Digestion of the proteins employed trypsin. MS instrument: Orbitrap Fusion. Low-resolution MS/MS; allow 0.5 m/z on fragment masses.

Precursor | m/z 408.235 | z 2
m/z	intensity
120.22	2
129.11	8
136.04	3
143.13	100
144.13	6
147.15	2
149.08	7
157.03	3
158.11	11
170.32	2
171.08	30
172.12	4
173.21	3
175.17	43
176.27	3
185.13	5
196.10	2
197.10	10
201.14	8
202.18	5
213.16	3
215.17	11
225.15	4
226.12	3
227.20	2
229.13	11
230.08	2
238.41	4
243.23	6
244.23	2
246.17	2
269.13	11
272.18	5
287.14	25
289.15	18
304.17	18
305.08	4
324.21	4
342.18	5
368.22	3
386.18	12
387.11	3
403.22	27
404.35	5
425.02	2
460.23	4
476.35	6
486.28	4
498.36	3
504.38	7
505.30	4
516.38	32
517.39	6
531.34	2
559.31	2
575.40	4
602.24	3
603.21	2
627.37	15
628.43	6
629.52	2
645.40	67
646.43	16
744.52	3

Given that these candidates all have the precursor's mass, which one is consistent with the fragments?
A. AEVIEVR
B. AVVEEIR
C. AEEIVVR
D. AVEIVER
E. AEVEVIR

Choice D, AVEIVER. The b and y ion matches total 5 for A, 4 for B, 5 for C, 7 for D and 5 for E.

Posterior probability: 99%
What each peak is: 143.13 a2, 645.40 y5, 175.17 y1, 516.38 y4, 171.08 b2, 403.22 y3, 287.14 y2-NH3, 304.17 y2, 646.43 y5 isotope, 627.37 y5-H2O, 386.18 y3-NH3, 158.11 y1-NH3, 517.39 y4 isotope, 272.18 a3, 404.35 y3 isotope, 498.36 y4-H2O, 387.11 y3-NH3 isotope, 744.52 y6